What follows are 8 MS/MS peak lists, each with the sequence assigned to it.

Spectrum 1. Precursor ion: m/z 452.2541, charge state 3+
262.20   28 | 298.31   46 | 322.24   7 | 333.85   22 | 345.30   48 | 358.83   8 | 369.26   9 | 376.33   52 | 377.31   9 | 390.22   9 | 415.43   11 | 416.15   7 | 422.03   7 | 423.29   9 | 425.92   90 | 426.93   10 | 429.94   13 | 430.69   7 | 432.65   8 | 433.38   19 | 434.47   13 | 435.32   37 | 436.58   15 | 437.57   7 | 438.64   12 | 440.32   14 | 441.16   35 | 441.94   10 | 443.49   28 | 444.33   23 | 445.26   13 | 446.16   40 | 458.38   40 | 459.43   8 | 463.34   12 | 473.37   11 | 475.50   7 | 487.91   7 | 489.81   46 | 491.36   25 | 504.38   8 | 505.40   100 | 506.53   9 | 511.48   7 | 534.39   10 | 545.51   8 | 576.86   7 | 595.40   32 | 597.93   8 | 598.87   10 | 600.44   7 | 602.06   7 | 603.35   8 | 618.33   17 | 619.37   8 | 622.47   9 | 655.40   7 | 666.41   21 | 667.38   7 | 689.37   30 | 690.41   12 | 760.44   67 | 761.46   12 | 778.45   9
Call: (tmt)-C(cam)DLAAHLGLR
Conf.: high
Runners-up: none found
PTMs: a TMT 6/10/11-plex tag on the N-terminus and carbamidomethylation on C1
Elemental formula: C55[13C]4H100N17[15N]O16S
Species: Homo sapiens
Precursor neutral mass: 1353.740 Da
Order not fixed by the main ion series: L9-R10
Peak labels: 298.31 [y5 2+], 333.85 [y6 2+], 345.30 [y3], 369.26 [y7 2+], 390.22 [b1], 425.92 [y8 2+], 440.32 [y4-H2O or b6-H2O 2+], 458.38 [y4], 459.43 [y4 13C], 505.40 [b2], 506.53 [b2 13C], 534.39 [b8 2+], 595.40 [y5], 618.33 [b3], 619.37 [b3 13C], 666.41 [y6], 667.38 [y6 13C], 689.37 [b4], 690.41 [b4 13C], 760.44 [b5], 761.46 [b5 13C]

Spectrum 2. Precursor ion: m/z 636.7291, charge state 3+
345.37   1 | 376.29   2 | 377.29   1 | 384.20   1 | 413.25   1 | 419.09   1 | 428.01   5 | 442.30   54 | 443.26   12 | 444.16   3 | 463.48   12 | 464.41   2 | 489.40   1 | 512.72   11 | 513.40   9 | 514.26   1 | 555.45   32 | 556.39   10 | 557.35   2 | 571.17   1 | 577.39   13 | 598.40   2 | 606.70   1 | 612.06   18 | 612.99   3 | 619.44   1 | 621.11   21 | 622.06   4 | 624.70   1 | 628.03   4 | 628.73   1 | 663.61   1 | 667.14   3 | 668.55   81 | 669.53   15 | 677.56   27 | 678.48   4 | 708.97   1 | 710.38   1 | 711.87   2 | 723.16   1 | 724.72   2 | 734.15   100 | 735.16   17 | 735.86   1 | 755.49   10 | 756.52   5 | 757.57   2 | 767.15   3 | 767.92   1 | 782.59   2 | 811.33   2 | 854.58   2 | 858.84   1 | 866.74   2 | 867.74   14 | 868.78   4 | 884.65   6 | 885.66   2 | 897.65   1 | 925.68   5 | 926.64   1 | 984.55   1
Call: (tmt)-ILGIEVAVESLLPGIR
Conf.: high
Runners-up: none found
PTMs: a TMT 6/10/11-plex tag on the N-terminus
Elemental formula: C85[13C]4H155N20[15N]O24
Species: Homo sapiens
Precursor neutral mass: 1907.165 Da
Order not fixed by the main ion series: I1-G3, I4-A7, E9-S10, G14-I15
Peak labels: 442.30 [y4], 443.26 [y4 13C], 463.48 [b7 2+], 512.72 [b8 2+], 513.40 [b3], 514.26 [b3 13C], 555.45 [y5], 556.39 [y5 13C], 577.39 [y11 2+ or b9 2+], 612.06 [b10-H2O 2+], 621.11 [b10 2+], 668.55 [y6], 669.53 [y6 13C], 677.56 [b11 2+], 734.15 [b12 2+], 755.49 [y7 or b5], 782.59 [b13 2+], 867.74 [b15 2+], 884.65 [y8], 885.66 [y8 13C], 925.68 [b7], 926.64 [b7 13C]

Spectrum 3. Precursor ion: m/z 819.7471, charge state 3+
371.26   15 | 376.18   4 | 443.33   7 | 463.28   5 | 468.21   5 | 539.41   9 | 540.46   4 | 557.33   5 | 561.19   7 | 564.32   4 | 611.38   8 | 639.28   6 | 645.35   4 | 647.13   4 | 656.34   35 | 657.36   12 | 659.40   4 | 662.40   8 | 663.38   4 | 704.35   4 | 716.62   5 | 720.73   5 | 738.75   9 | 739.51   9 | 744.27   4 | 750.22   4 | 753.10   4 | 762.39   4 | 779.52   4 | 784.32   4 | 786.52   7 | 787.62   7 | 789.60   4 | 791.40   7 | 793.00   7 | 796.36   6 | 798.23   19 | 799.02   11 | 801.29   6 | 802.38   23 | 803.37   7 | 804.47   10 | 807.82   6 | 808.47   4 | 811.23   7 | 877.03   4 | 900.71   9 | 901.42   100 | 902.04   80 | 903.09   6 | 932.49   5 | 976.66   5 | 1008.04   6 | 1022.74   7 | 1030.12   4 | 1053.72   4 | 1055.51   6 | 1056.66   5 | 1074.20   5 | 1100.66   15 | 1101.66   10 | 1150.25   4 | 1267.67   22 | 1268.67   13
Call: (ac)-SAELNVPIDPSAPAC(cam)PEPGHK(tmt)
Conf.: fairly high
Runners-up: none found
PTMs: acetylation on the N-terminus, carbamidomethylation on C15 and a TMT 6/10/11-plex tag on K21
Elemental formula: C104[13C]4H170N27[15N]O35S
Species: Homo sapiens
Precursor neutral mass: 2456.219 Da
Order not fixed by the main ion series: S1-L4, P7-D9, P10-A14, C15-H20
Peak labels: 376.18 [y1], 443.33 [b4], 539.41 [b5-H2O or b10 2+], 557.33 [b5], 639.28 [b6-NH3], 656.34 [b6], 657.36 [b6 13C], 738.75 [y12 2+], 901.42 [y15 2+], 1008.04 [y17 2+], 1053.72 [y7]

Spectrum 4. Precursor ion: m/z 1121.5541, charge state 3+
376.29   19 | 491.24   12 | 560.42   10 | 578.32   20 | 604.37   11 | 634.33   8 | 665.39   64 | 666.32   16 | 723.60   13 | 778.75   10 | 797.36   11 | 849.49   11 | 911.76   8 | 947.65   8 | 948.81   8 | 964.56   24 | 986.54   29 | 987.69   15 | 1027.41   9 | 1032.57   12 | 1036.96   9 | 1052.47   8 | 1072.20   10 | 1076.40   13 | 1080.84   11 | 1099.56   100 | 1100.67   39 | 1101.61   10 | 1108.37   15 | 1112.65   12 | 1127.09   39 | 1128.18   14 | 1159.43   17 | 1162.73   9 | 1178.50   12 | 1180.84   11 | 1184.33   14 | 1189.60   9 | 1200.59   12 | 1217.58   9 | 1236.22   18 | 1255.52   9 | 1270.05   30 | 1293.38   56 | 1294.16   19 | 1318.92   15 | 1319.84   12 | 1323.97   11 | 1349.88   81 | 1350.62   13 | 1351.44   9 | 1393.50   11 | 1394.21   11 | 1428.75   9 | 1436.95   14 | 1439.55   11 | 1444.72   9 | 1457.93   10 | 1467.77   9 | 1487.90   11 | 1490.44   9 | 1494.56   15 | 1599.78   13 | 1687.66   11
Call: (tmt)-SFC(cam)SQFLPEEQAEIDQLFDALSSDK(tmt)
Conf.: fairly high
Runners-up: none found
PTMs: a TMT 6/10/11-plex tag on the N-terminus, carbamidomethylation on C3 and a TMT 6/10/11-plex tag on K25
Elemental formula: C143[13C]8H230N32[15N]2O50S
Species: Homo sapiens
Precursor neutral mass: 3361.640 Da
Order not fixed by the main ion series: S1-F6, P8-I14, D15-F18
Peak labels: 376.29 [y1], 491.24 [y2], 578.32 [y3], 665.39 [y4], 666.32 [y4 13C], 849.49 [y6], 964.56 [y7], 986.54 [b6], 987.69 [b6 13C], 1099.56 [b7], 1100.67 [b7 13C], 1293.38 [b20 2+], 1349.88 [b21 2+], 1393.50 [b22 2+], 1436.95 [b23 2+], 1467.77 [y11], 1494.56 [b24 2+]

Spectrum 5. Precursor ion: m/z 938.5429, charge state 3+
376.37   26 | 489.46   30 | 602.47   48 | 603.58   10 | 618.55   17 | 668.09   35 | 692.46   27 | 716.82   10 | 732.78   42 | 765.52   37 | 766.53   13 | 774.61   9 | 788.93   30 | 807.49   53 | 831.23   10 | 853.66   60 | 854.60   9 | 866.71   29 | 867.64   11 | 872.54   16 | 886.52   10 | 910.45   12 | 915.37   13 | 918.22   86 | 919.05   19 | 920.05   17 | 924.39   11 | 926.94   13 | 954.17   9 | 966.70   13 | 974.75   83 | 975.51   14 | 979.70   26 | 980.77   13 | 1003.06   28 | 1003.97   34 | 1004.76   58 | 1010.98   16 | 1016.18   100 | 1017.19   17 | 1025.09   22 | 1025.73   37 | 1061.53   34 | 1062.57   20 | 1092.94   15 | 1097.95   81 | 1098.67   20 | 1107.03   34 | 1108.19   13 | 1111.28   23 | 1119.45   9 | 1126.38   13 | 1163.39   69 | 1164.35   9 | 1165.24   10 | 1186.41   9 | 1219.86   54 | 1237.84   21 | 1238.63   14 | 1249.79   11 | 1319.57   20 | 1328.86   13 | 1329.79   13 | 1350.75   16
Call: (tmt)-SLFDDK(tmt)AVEIEELTYIIK(tmt)
Conf.: high
Runners-up: none found
PTMs: a TMT 6/10/11-plex tag on the N-terminus, a TMT 6/10/11-plex tag on K6 and a TMT 6/10/11-plex tag on K18
Elemental formula: C122[13C]12H216N23[15N]3O38
Species: Homo sapiens
Precursor neutral mass: 2812.607 Da
Order not fixed by the main ion series: S1-F3, K6-A7
Peak labels: 376.37 [y1], 489.46 [y2], 602.47 [y3], 603.58 [y3 13C], 618.55 [b7 2+], 668.09 [b8 2+], 692.46 [b4], 732.78 [b9 2+], 765.52 [y4], 766.53 [y4 13C], 788.93 [b10 2+], 807.49 [b5], 853.66 [b11 2+], 866.71 [y5], 867.64 [y5 13C], 918.22 [b12 2+], 974.75 [b13 2+], 979.70 [y6], 980.77 [y6 13C], 1003.97 [y13 2+], 1016.18 [b14-H2O 2+], 1025.09 [b14 2+], 1061.53 [y14 2+], 1107.03 [b15 2+], 1119.45 [y15 2+], 1163.39 [b16 2+], 1219.86 [b17 2+], 1237.84 [y8], 1350.75 [y9]

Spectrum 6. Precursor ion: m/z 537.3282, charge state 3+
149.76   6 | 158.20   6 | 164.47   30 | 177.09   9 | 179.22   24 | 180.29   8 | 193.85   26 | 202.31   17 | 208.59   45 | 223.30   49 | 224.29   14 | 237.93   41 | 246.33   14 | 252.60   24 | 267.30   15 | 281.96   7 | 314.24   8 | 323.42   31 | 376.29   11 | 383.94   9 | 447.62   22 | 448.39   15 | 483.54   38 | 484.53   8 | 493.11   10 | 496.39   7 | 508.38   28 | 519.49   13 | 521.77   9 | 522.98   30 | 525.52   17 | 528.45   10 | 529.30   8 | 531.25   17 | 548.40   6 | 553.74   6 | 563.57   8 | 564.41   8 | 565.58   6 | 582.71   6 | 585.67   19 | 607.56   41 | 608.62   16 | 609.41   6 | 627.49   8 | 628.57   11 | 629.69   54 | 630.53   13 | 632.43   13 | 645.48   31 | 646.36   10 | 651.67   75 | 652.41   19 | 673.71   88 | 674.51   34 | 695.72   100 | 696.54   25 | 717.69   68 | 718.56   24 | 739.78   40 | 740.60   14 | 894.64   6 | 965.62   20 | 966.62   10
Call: (tmt)-LYLFQAPTAK(tmt)
Conf.: fairly high
Runners-up: none found
PTMs: a TMT 6/10/11-plex tag on the N-terminus and a TMT 6/10/11-plex tag on K10
Elemental formula: C72[13C]8H126N14[15N]2O18
Species: Homo sapiens
Precursor neutral mass: 1608.963 Da
Order not fixed by the main ion series: L1-L3, F4-Q5
Peak labels: 323.42 [y4 2+], 376.29 [y1], 483.54 [b6 2+], 496.39 [y7 2+], 522.98 [b7-H2O 2+], 548.40 [y3], 582.71 [b8 2+], 627.49 [y4-H2O], 645.48 [y4], 646.36 [y4 13C], 894.64 [b5], 965.62 [b6], 966.62 [b6 13C]

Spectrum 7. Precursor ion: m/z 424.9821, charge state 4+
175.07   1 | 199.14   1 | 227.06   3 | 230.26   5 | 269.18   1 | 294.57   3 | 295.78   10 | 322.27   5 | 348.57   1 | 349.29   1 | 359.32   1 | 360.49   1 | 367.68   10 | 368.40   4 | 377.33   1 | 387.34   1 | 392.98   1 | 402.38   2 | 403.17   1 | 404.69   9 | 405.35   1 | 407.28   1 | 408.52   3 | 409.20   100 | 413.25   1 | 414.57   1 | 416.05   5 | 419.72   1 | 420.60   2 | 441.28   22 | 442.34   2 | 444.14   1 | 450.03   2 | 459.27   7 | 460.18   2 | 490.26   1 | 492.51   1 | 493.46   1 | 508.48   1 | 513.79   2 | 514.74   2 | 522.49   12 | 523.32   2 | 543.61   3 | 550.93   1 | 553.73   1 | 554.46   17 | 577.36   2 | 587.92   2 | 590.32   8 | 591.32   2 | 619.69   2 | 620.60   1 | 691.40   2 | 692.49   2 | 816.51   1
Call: (tmt)-FK(tmt)M(ox)PEMHFR
Conf.: high
Runners-up: none found
PTMs: a TMT 6/10/11-plex tag on the N-terminus, a TMT 6/10/11-plex tag on K2 and oxidation on M3
Elemental formula: C72[13C]8H123N17[15N]2O17S2
Species: Homo sapiens
Precursor neutral mass: 1695.899 Da
Order not fixed by the main ion series: F1-K2, M3-E5, F8-R9
Peak labels: 230.26 [y3 2+], 295.78 [y4 2+], 322.27 [y2], 367.68 [b2 2+], 420.60 [precursor-H2O 4+], 459.27 [y3], 460.18 [y3 13C], 554.46 [b5 2+], 590.32 [y4], 591.32 [y4 13C]

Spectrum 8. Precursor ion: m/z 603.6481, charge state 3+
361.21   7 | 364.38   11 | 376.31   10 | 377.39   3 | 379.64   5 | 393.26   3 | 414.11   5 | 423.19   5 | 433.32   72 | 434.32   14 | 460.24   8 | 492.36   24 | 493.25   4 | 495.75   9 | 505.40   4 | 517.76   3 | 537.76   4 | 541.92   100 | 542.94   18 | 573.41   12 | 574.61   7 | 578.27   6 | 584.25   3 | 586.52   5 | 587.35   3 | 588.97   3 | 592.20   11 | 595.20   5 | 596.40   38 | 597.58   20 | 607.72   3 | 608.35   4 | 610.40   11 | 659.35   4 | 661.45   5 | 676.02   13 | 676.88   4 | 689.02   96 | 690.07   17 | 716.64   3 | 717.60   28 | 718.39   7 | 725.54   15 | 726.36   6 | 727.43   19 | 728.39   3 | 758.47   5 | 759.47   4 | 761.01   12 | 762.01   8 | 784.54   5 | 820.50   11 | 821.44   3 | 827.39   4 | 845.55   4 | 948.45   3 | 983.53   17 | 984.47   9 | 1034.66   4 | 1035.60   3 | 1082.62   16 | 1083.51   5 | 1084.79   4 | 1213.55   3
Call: (tmt)-ADQFEYVMYGK(tmt)
Conf.: high
Runners-up: none found
PTMs: a TMT 6/10/11-plex tag on the N-terminus and a TMT 6/10/11-plex tag on K11
Elemental formula: C78[13C]8H127N15[15N]2O23S
Species: Homo sapiens
Precursor neutral mass: 1807.922 Da
Order not fixed by the main ion series: A1-E5
Peak labels: 364.38 [y4 2+], 376.31 [y1], 377.39 [y1 13C], 433.32 [y2], 434.32 [y2 13C], 492.36 [b6 2+], 495.75 [y6 2+], 541.92 [b7 2+], 596.40 [y3], 689.02 [b9 2+], 717.60 [b10 2+], 727.43 [y4], 728.39 [y4 13C], 820.50 [b5], 821.44 [b5 13C], 983.53 [b6], 984.47 [b6 13C], 1082.62 [b7], 1083.51 [b7 13C], 1213.55 [b8]

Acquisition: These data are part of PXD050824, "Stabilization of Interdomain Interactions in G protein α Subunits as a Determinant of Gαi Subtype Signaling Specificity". The analysed material came from Homo sapiens. Proteolytic enzyme: trypsin. The measurements used Orbitrap Fusion as the mass spectrometer and CID for fragmentation. Fragment m/z values are accurate only to about 0.5.